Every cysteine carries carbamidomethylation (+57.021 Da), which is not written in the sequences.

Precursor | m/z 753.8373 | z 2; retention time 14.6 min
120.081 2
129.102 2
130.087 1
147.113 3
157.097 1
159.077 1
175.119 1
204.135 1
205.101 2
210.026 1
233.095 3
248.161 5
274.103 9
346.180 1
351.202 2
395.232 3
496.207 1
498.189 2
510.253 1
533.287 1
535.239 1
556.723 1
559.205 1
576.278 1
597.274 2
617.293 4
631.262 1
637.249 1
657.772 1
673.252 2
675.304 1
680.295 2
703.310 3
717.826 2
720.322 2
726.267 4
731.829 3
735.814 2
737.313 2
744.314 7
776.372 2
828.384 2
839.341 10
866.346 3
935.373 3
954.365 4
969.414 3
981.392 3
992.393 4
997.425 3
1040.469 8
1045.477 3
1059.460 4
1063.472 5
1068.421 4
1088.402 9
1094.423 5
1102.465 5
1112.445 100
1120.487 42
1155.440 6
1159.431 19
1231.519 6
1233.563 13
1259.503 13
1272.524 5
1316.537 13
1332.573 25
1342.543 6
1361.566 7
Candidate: no peptide assigned
Precursor neutral mass: 1505.660 Da

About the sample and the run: In terms of species, the sample is from Polytomella sp. SAG 198.80. Sample conditions: strain: SAG 198.80; material: cells; medium: HBP medium with butyrate (1 gC/L); time: exponential growth phase. The sample was digested using trypsin. What were the spectra measured on? Q Exactive HF.